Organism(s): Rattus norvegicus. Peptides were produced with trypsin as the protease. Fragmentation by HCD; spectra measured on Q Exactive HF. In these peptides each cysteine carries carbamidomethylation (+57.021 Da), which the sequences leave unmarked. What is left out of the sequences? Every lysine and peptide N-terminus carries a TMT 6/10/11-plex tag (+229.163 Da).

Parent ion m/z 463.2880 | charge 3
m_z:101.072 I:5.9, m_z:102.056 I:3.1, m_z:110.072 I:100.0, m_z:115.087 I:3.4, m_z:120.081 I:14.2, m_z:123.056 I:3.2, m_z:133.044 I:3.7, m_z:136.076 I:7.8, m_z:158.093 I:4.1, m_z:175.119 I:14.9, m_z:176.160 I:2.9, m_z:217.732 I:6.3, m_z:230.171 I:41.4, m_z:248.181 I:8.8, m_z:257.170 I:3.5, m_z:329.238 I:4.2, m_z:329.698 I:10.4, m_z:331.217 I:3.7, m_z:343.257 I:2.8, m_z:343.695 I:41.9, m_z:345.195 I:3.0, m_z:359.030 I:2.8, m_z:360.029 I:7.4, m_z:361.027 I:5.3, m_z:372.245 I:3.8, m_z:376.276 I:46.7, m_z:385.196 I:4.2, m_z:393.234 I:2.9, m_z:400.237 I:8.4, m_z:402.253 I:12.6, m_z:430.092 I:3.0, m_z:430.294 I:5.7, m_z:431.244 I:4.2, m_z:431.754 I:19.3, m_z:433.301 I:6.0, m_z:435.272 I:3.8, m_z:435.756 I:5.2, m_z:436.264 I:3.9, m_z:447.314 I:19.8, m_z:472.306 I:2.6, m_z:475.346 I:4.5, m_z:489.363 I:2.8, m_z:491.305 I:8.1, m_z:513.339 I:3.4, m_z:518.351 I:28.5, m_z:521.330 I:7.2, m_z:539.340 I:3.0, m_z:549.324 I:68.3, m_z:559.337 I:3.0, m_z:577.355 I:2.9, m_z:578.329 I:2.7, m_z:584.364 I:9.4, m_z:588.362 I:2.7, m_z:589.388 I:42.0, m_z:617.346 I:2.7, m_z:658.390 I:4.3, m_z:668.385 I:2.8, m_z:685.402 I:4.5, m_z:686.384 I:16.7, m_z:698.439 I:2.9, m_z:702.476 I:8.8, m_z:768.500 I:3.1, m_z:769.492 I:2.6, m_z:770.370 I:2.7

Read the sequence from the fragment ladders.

Charge 3+ and m/z 463.2880 put the neutral mass of the precursor at 1386.842 Da.

Series: y; read from: C-terminus; start: water plus a proton (19.018):
y1 376.276: +357.258 = K(+229.16)
y2 447.314: +71.038 = A
y3 518.351: +71.037 = A
y4 589.388: +71.037 = A
y5 702.476: +113.088 = L/I
Gap from the last y ion to MH+: 685.37 = a gap (residues unknown)

b series | from N-terminus | start H+ (1.007):
b1 331.217: +330.210 = T with the terminal +229.16
b2 402.253: +71.036 = A
b3 549.324: +147.071 = F
b4 686.384: +137.060 = H

With a calculated mass of 1386.839 Da, TAFHLAAAK is the matched peptide. The ladders do not distinguish L from I.

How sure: confident
Ion assignments:
m/z 110.07: Imm-H
m/z 120.08: Imm-F
m/z 230.17: tag ion
m/z 331.22: b1
m/z 343.70: b4^2+
m/z 376.28: y1
m/z 400.24: b5^2+
m/z 402.25: b2
m/z 435.76: b6^2+
m/z 447.31: y2
m/z 518.35: y3
m/z 521.33: a3
m/z 549.32: b3
m/z 589.39: y4
m/z 658.39: a4
m/z 686.38: b4
m/z 702.48: y5